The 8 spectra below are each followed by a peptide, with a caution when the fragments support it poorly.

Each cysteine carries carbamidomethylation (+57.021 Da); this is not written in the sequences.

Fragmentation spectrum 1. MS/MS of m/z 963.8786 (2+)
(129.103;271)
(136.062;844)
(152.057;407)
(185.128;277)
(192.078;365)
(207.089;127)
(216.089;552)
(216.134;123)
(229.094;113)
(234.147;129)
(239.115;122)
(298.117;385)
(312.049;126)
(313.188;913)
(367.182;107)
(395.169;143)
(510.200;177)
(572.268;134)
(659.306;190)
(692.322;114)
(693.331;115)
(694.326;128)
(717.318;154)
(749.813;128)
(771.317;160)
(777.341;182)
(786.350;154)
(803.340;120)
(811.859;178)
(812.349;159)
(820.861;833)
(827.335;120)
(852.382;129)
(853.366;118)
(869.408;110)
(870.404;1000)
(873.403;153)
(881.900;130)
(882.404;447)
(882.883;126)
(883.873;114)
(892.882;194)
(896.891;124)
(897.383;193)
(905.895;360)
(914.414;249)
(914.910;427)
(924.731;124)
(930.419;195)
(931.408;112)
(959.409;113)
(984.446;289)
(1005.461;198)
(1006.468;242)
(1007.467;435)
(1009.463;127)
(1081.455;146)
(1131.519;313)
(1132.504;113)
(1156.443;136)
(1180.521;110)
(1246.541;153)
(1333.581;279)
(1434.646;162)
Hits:
- S[+79.9663]TSHTSDFNPNSGSDQR[+10.0083] - possible, 60%
- STS[+79.9663]HTSDFNPNSGSDQR[+10.0083] - unlikely, 35%
Taxon: Homo sapiens; Precursor neutral mass: 1925.743 Da
Annotation, taking the likeliest candidate: 870.404 y8, 313.188 y2, 820.861 y15-H2O^2, 914.910 prec-H3PO4^2, 1131.519 y10, 984.446 y9, 1333.581 y12, 185.128 y1, 659.306 y6, 777.341 y14-H2O^2, 1434.646 y13, 786.350 y14^2, 1246.541 y11, 395.169 b4-H3PO4, 572.268 y5, 852.382 y8-H2O, 853.366 y8-NH3, 959.409 b9-H3PO4, 1132.504 y10+i

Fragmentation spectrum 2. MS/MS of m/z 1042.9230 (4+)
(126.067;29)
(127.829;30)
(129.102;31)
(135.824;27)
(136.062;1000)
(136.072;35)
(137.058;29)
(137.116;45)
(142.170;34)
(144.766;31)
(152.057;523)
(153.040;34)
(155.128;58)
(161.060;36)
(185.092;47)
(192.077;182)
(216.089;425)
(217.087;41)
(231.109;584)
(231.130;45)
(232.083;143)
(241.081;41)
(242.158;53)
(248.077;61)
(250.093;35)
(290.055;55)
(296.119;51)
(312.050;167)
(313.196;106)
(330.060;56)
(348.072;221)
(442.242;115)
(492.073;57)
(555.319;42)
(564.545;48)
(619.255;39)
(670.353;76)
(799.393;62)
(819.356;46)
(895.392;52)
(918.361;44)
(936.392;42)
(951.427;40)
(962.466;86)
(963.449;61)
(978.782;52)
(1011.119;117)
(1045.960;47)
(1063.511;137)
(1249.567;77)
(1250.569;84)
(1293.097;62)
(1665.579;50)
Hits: no confident match
Precursor neutral mass: 4167.663 Da

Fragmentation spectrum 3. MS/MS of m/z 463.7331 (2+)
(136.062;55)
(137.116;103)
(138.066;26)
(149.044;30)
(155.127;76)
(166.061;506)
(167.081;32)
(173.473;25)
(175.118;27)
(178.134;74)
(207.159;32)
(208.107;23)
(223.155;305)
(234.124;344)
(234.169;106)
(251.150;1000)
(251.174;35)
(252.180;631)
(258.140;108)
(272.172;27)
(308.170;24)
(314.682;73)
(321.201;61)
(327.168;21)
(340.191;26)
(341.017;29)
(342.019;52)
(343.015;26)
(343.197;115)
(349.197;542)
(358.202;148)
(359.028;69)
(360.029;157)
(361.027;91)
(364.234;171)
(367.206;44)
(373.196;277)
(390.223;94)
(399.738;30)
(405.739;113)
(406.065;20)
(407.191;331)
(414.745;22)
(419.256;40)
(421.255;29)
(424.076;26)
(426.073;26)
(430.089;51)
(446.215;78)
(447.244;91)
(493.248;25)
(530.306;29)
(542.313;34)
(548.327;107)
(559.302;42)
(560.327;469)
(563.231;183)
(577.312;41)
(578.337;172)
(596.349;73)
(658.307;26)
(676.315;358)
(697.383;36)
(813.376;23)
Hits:
- IHLGSS[+79.9663]PK[+8.0142] - probable, 85%
- IHLGS[+79.9663]SPK[+8.0142] - unlikely, 15%
Molecular formula: C31[13C]6H64N9[15N]2O14P; Precursor error: +0.3 ppm; Bond coverage: 6 of 7; Taxon: Homo sapiens; Precursor neutral mass: 925.452 Da
Annotation, taking the likeliest candidate: 251.150 b2, 252.180 y2, 676.315 y6, 407.191 y7^2, 223.155 a2, 563.231 y5, 578.337 y6-H3PO4, 364.234 b3, 358.202 y7-H3PO4^2, 258.140 internal LGS, 234.169 y2-H2O, 137.116 y1-H2O, 155.127 y1, 321.201 y3-H3PO4, 577.312 b6-H3PO4, 421.255 b4, 658.307 y6-H2O, 308.170 internal HLG, 813.376 y7, 414.745 prec-H3PO4^2

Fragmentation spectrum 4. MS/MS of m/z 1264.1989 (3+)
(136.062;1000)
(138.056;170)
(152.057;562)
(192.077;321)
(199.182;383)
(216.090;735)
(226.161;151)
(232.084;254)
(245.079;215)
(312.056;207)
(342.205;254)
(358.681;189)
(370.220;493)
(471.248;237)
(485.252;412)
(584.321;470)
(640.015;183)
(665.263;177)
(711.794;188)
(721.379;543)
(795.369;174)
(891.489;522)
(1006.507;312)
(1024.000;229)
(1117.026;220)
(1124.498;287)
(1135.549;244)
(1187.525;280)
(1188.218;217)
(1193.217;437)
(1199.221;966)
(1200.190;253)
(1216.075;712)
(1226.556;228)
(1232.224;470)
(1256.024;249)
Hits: not identified
Precursor neutral mass: 3789.575 Da

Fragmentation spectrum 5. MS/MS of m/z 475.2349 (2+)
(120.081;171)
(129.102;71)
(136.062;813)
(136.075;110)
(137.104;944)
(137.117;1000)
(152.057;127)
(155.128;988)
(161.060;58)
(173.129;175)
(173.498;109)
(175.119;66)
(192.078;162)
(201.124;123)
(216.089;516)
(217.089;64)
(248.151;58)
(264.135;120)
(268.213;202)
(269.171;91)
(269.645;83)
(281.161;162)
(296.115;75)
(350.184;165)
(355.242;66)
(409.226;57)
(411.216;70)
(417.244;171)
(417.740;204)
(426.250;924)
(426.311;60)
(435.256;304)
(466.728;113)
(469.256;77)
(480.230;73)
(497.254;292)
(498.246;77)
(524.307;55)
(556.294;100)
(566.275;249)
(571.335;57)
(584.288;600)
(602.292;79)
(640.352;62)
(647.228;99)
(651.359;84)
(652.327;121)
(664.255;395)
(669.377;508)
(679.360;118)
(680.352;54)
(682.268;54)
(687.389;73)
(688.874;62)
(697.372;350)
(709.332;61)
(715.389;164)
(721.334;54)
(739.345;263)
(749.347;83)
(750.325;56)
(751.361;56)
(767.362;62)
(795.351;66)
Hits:
- NR[+10.0083]S[+79.9663]FSLK[+8.0142] - confident, 98%
Molecular formula: C25[13C]12H63N6[15N]6O14P; Precursor error: +0.4 ppm; Bond coverage: 4 of 6; Precursor neutral mass: 948.455 Da
Annotation: 137.117 y1-H2O, 155.128 y1, 426.250 prec-H3PO4^2, 584.288 b5-H3PO4, 664.255 b5-H2O, 697.372 b6-H3PO4, 497.254 b4-H3PO4, 268.213 y2, 120.081 imm(F), 350.184 b3-H3PO4, 281.161 b2, 264.135 b2-NH3, 466.728 prec-NH3^2, 355.242 y3, 795.351 b6, 767.362 a6, 571.335 y5-H3PO4, 682.268 b5

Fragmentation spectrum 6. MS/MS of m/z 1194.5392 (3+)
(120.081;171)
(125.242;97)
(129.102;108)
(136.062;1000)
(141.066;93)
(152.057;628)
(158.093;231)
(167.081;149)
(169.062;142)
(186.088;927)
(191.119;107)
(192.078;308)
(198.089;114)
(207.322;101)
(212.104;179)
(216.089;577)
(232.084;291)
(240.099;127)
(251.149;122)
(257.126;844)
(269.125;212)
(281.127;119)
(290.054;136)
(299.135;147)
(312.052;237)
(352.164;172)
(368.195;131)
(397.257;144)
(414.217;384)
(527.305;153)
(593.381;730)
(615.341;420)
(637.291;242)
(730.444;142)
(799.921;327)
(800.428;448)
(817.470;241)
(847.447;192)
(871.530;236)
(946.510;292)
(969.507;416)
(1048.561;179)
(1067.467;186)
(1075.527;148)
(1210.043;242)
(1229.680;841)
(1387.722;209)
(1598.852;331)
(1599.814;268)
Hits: no reliable match
Precursor neutral mass: 3580.596 Da

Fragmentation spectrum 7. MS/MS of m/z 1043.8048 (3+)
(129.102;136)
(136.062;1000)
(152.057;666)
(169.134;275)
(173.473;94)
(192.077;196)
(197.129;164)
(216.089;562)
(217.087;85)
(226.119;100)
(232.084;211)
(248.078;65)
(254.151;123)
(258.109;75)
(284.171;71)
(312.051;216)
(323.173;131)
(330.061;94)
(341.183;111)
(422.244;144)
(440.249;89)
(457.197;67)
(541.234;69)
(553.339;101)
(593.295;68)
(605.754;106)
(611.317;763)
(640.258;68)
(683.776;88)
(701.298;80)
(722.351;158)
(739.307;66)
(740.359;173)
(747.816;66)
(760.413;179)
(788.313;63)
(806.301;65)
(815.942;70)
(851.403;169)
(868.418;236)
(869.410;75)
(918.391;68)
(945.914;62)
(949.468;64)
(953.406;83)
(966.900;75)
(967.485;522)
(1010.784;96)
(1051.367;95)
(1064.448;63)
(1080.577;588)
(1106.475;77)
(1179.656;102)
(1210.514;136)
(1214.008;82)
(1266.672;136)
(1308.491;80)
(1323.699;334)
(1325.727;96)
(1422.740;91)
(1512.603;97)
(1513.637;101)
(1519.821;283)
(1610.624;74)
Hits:
- SQS[+79.9663]SER[+10.0083]GNDQESSQPVGSVIVQEPTEEK[+8.0142] - possible, 45%
- SQSS[+79.9663]ER[+10.0083]GNDQESSQPVGSVIVQEPTEEK[+8.0142] - possible, 40%
- S[+79.9663]QSSER[+10.0083]GNDQESSQPVGSVIVQEPTEEK[+8.0142] - unlikely, 10%
Precursor neutral mass: 3128.393 Da
Annotation, taking the likeliest candidate: 611.317 y5, 1080.577 y9, 967.485 y8, 1323.699 y12, 1519.821 y14, 169.134 internal PV-CO, 868.418 y7, 760.413 y14^2, 740.359 y6, 851.403 y7-NH3, 197.129 internal PV, 722.351 y6-H2O, 1210.514 b11-H3PO4, 1266.672 y11, 254.151 internal PVG, 341.183 internal PVGS, 605.754 b11-H3PO4^2, 1179.656 y10, 553.339 internal PVGSVI, 226.119 internal QP, 1512.603 b14-H3PO4, 1051.367 b9, 1422.740 y13, 440.249 internal PVGSV, 217.087 internal SE, 953.406 b9-H3PO4, 1308.491 b11, 869.410 y7+i, 258.109 internal QE, 966.900 b18-H2O^2, 1610.624 b14, 284.171 y2, 815.942 y15-NH3^2, 541.234 b10-H3PO4^2, 593.295 y5-H2O, 457.197 internal EPTE, 949.468 y8-H2O

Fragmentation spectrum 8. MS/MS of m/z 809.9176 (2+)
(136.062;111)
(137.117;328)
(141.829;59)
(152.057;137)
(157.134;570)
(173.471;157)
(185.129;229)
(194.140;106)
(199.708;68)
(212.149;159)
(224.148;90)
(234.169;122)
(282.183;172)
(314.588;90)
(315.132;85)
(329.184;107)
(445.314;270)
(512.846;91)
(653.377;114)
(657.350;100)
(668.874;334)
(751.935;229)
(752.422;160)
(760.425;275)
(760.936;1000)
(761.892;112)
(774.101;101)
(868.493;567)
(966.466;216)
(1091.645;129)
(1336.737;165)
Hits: unassigned
Precursor neutral mass: 1617.821 Da

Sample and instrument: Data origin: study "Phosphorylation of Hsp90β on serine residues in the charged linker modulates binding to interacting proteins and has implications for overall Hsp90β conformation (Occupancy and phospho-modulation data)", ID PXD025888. Species of origin: Homo sapiens. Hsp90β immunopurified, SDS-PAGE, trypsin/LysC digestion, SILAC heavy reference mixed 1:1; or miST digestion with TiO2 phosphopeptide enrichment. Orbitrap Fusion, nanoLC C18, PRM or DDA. Note that the instrument was Orbitrap Fusion.